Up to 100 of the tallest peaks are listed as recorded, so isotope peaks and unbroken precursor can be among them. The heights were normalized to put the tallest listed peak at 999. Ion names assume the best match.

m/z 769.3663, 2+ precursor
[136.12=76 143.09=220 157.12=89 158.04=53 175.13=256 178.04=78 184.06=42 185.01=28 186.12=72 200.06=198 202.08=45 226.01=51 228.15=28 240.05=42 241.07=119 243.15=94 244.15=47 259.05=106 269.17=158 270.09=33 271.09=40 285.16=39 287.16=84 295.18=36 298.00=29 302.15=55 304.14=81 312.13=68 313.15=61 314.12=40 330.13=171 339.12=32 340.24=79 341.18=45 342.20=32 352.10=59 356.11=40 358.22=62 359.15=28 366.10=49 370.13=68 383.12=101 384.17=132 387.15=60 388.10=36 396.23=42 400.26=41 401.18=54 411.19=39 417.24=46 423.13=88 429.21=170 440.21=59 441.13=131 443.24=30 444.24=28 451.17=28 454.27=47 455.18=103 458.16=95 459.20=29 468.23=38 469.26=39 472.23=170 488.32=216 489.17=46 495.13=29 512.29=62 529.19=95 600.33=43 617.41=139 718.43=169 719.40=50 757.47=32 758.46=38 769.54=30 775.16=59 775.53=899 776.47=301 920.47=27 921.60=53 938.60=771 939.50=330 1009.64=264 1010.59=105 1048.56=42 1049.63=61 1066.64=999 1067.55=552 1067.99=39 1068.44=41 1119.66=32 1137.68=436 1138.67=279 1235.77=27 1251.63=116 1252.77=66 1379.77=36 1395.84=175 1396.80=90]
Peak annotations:
y10: 1066.64
y7: 775.53
y8: 938.60
y10 iso1: 1067.55
y11: 1137.68
y8 iso1: 939.50
y7 iso1: 776.47
y11 iso1: 1138.67
y9: 1009.64
y1: 175.13
b1: 143.09
y4: 488.32
b2: 200.06
y14: 1395.84
b5: 472.23
y6: 718.43
b3-18: 269.17
y5: 617.41
b4-17: 384.17
y12: 1251.63
a3: 259.05
y9 iso1: 1010.59
b5-17: 455.18
b4-18: 383.12
b6: 529.19
y14 iso1: 1396.80
y1-18: 157.12
b3: 287.16
y2: 304.14
imm. Y: 136.12
y12 iso1: 1252.77
b6-17: 512.29
y10-17: 1049.63
b4: 401.18
y6 iso1: 719.40
b5-18: 454.27
y3: 417.24
y4 iso1: 489.17
y10-18: 1048.56
y3-17: 400.26
y7-17: 758.46
y7-18: 757.47
y11-18: 1119.66
y8-18: 920.47
Call: [Carbamyl]-VGSNAGAYGTEALER (likely)
Observed mass: 1536.718 Da

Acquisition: Digestion was done with trypsin. The technique used to fragment the peptides was HCD. Low-resolution MS/MS; allow 0.5 m/z on fragment masses.